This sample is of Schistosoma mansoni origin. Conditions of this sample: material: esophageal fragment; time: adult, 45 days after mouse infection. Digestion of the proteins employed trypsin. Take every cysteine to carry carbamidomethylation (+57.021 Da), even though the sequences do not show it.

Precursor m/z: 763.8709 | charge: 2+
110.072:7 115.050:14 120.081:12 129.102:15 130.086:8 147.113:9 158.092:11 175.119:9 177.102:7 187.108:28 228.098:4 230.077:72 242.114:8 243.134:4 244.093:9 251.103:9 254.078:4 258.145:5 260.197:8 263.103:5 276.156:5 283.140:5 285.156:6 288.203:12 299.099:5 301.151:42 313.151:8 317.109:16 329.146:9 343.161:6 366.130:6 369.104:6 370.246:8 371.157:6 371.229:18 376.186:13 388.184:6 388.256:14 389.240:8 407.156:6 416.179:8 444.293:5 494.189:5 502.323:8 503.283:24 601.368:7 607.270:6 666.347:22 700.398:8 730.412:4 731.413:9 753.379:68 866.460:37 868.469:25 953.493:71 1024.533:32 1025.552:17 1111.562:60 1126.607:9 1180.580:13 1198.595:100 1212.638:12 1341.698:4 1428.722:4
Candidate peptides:
1) GGDVSSASLSYDQLK: 99%
Elemental formula: C64H103N17O26; Monoisotopic mass: 1525.7260 Da; Mass error: +0.8 ppm; Share of listed intensity explained: 71%; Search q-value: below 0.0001
Assigned peaks: 115.050 [b2], 129.102 [y1-H2O], 130.086 [y1-NH3], 147.113 [y1], 187.108 [internal-VS], 230.077 [b3], 244.093 [internal-DQ], 251.103 [internal-SY], 260.197 [y2], 301.151 [a4], 329.146 [b4], 366.130 [internal-SYD], 370.246 [y3-H2O], 371.229 [y3-NH3], 388.184 [a5], 388.256 [y3], 407.156 [internal-YDQ], 416.179 [b5], 494.189 [internal-SYDQ], 503.283 [y4], 666.347 [y5], 753.379 [y6], 866.460 [y7], 953.493 [y8], 1024.533 [y9], 1111.562 [y10], 1180.580 [y11-H2O], 1198.595 [y11]